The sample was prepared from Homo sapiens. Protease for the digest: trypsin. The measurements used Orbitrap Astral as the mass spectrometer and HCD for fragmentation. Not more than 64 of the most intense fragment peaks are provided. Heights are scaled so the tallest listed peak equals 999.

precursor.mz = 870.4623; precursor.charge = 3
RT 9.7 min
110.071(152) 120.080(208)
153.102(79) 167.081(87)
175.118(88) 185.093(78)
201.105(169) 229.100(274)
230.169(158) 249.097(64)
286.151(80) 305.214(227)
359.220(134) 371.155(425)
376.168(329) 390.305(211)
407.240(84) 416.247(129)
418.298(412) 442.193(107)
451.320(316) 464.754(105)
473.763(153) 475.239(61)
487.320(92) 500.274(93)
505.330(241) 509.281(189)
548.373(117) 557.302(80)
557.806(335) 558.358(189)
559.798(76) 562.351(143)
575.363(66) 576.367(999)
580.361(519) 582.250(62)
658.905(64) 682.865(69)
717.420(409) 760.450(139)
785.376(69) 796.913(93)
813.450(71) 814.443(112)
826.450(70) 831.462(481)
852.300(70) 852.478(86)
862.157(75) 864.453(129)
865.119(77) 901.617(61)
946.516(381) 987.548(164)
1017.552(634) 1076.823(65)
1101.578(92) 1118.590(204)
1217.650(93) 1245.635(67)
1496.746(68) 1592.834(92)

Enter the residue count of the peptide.
19 residues in total.

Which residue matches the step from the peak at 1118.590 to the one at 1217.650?
Delta = 99.060; match: valine (V) (residue mass 99.068).

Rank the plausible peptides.
[TMTpro]-ISAPSADAPMFVMGVNHEK[TMTpro]
Estimated confidence: 99%
Also possible: none close

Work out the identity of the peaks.
110.071 (immonium H), 120.080 (immonium F), 167.081 (int(PS-18)), 185.093 (int(PS)), 201.105 (int(PM-28)), 229.100 (int(PM)), 305.214 (tag ion), 371.155 (int(PSAD)), 376.168 (int(PMF)), 390.305 (a1), 418.298 (b1), 442.193 (int(PSADA)), 451.320 (y1), 475.239 (int(PMFV)), 487.320 (b2-18), 505.330 (b2), 548.373 (a3), 558.358 (b3-18), 559.798 (y7(2+)), 562.351 (y2-18), 576.367 (b3), 580.361 (y2), 682.865 (y9(2+)), 717.420 (y3), 760.450 (b5), 796.913 (y11(2+)), 813.450 (y4-18), 814.443 (y4-17), 831.462 (y4), 864.453 (parent-18(3+)), 946.516 (b7), 987.548 (y6), 1017.552 (b8), 1101.578 (y7-17), 1118.590 (y7), 1217.650 (y8), 1245.635 (b10), 1592.834 (y11)

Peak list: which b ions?
b1, b2, b3, b5, b7, b8 and b10.

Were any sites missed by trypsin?
It has none.